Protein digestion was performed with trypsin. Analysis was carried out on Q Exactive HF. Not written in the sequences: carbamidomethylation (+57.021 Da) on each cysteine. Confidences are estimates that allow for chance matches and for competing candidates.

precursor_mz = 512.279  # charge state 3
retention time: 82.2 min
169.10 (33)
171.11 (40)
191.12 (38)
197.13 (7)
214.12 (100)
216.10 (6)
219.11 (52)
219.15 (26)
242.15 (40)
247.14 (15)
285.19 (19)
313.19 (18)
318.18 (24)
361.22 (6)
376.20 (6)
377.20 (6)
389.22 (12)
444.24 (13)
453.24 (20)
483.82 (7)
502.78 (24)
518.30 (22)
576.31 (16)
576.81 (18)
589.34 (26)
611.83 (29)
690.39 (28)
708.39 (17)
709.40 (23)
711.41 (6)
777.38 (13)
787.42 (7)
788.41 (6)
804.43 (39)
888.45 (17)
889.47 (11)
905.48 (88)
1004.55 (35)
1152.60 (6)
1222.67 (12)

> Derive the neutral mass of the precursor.
1533.815 Da, obtained as 3 × (m/z − 1.00728).

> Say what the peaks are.
518.30 y4+; 589.34 y5+ +A; 690.39 y6+ +T; 804.43 y7+ +N; 905.48 y8+ +T; 453.24 y8++; 1004.55 y9+ +V; 502.78 y9++; 576.31 y10++ +F; 611.83 y11++ +A; 214.12 b3+ +AAA; 313.19 b4+ +V; 888.45 y8-NH3+; 444.24 y8-H2O++; 285.19 a4+; 171.11 int(AV); 191.12 int(AF-CO); 216.10 int(TN); 219.11 int(AF); 219.15 int(FV-CO); 242.15 int(AAV); 247.14 int(FV); 318.18 int(VAF); 389.22 int(AVAF); 576.81 y10++ M+1

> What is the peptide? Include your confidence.
AAAVAFVTNTASQRK - highly likely

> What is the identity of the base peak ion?
Ion: b3+. m/z: 214.12. Corresponds to the first 3 residues (AAA), charge 1+.